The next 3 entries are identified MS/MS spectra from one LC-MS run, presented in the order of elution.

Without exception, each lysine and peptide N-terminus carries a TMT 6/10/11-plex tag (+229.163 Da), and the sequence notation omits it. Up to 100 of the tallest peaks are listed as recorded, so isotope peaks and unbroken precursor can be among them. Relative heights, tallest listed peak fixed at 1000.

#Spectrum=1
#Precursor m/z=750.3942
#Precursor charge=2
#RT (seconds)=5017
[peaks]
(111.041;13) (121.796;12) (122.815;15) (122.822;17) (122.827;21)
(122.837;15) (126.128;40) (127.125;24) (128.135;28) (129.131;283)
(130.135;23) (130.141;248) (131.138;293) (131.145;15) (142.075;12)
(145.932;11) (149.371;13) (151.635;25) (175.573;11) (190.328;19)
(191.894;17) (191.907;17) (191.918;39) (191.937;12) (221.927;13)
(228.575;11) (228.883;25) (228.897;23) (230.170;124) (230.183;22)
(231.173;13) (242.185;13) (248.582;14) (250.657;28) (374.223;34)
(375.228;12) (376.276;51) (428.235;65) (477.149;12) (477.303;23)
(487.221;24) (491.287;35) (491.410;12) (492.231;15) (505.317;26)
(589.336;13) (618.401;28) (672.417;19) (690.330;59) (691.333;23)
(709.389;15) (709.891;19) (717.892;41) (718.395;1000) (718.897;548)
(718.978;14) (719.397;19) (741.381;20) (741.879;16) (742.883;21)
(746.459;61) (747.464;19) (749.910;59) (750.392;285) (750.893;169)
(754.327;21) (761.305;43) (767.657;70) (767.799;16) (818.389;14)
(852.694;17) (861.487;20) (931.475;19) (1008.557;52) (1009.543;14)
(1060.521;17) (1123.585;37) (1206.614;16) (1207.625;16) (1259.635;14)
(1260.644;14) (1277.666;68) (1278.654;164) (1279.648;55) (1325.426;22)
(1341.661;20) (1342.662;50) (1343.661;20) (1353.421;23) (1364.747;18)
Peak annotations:
126.128,tag reporter
127.125,tag reporter
128.135,tag reporter
129.131,tag reporter
130.135,tag reporter
130.141,tag reporter
131.138,tag reporter
131.145,tag reporter
230.170,intact tag
231.173,intact tag iso1
376.276,y1
428.235,b2-CH4SO
492.231,b2
505.317,y2
618.401,y3
690.330,b4-CH4SO
691.333,b4-CH4SO iso1
718.395,parent-CH4SO(2+)
718.897,parent-CH4SO(2+) iso1
719.397,parent-CH4SO(2+) iso2
741.381,parent-H2O(2+)
741.879,parent-H2O(2+) iso1
746.459,y4
747.464,y4 iso1
750.392,parent(2+)
750.893,parent(2+) iso1
754.327,b4
818.389,b5-CH4SO
861.487,y5
931.475,b6-CH4SO
1008.557,y6
1123.585,y7
Possible sequences: {"M(+15.99)DFDQLEK": 0.90}
Bonds covered: 7 of 7 | Observed mass: 1498.774 Da

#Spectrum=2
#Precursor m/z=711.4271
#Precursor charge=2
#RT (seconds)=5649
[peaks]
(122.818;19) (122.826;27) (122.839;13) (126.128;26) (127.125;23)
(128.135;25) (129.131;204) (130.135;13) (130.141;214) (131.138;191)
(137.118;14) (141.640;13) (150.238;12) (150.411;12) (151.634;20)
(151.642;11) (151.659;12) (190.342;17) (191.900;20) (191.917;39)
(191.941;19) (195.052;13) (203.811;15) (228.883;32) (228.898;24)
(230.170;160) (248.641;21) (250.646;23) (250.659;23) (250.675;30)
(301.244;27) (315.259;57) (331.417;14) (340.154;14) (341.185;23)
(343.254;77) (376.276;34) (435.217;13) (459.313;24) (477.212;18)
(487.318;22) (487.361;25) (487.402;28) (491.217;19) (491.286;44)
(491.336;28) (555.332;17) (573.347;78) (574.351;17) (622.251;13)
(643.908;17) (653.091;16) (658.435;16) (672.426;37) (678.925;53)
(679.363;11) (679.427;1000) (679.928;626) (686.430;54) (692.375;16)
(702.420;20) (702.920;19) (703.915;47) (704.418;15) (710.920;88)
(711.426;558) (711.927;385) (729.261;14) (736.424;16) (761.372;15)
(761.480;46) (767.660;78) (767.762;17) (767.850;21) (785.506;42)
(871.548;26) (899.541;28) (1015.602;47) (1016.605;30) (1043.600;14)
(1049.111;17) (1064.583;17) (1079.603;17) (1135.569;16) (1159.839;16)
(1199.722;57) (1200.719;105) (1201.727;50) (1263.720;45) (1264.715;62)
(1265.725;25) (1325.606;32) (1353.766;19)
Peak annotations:
126.128,tag reporter
127.125,tag reporter
128.135,tag reporter
129.131,tag reporter
130.135,tag reporter
130.141,tag reporter
131.138,tag reporter
230.170,intact tag
315.259,a1
343.254,b1
376.276,y1
459.313,y2-CH4SO
555.332,b3-H2O
573.347,b3
574.351,b3 iso1
658.435,a4
672.426,y4-CH4SO
679.427,parent-CH4SO(2+)
679.928,parent-CH4SO(2+) iso1
686.430,b4
702.420,parent-H2O(2+)
702.920,parent-H2O(2+) iso1
711.426,parent(2+)
711.927,parent(2+) iso1
736.424,y4
785.506,b5
871.548,a6
899.541,b6
1015.602,y7-CH4SO
1016.605,y7-CH4SO iso1
1079.603,y7
Possible sequences: {"ITEIVNM(+15.99)K": 0.90}
Bonds covered: 6 of 7 | Source protein: SPFH/Band 7/PHB domain protein (BWR10_05005, A0A0E3D2H9) | Taxon: Lacticaseibacillus rhamnosus | Observed mass: 1420.840 Da

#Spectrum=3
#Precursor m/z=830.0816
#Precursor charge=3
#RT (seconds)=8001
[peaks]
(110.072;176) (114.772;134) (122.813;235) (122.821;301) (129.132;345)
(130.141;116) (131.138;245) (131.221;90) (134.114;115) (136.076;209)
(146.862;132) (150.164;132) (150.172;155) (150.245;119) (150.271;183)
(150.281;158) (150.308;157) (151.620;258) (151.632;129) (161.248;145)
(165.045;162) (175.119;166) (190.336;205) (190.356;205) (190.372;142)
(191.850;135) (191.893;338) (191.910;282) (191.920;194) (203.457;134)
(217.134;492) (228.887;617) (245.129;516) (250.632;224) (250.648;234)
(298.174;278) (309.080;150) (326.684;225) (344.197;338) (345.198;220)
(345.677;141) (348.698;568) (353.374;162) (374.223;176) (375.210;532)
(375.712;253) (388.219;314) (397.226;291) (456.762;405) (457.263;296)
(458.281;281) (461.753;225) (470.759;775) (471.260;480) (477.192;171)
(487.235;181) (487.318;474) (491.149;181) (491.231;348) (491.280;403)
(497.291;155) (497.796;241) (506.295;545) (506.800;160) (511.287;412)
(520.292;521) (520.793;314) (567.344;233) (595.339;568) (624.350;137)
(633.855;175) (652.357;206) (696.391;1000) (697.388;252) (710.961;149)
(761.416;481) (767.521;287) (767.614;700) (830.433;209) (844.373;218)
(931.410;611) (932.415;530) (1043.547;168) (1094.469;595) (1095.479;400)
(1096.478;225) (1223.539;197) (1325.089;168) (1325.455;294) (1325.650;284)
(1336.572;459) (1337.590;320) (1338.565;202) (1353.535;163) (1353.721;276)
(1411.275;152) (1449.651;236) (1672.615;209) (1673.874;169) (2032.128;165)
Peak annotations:
110.072,imm(H)
129.132,tag reporter
130.141,tag reporter
131.138,tag reporter
136.076,imm(Y)
175.119,y1
298.174,b3(2+)
344.197,internal PFV
348.698,b4(2+)
388.219,b5-H2O(2+)
397.226,b5(2+)
458.281,b2
461.753,b6-H2O(2+)
470.759,b6(2+)
471.260,b6(2+) iso1
511.287,b7-H2O(2+)
520.292,b7(2+)
520.793,b7(2+) iso1
567.344,a3
595.339,b3
633.855,b9(2+)
696.391,b4
697.388,b4 iso1
844.373,y6
931.410,y7
932.415,y7 iso1
1094.469,y8
1095.479,y8 iso1
1096.478,y8 iso2
1336.572,y10
1449.651,y11
Possible sequences: {"DLHTPFVLNQYSYNMFNR": 0.99}
Bonds covered: 12 of 17 | Observed mass: 2487.223 Da

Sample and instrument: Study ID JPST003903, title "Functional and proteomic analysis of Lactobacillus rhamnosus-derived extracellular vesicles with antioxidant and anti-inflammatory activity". The material is from Lacticaseibacillus rhamnosus. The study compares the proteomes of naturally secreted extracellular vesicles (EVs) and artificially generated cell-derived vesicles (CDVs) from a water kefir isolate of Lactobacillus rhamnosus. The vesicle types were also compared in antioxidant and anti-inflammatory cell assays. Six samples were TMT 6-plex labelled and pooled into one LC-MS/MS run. Conditions of this sample: strain: BS-Pro-8 (KCTC 15876BP); material: bacterial vesicles (extracellular vesicles and cell-derived vesicles, pooled); method: TMT 6-plex, nano-LC C18, Orbitrap Exploris 480; tmt channels: extracellular vesicles and cell-derived vesicles. The peptides come from proteins digested with trypsin. Frag. method: HCD.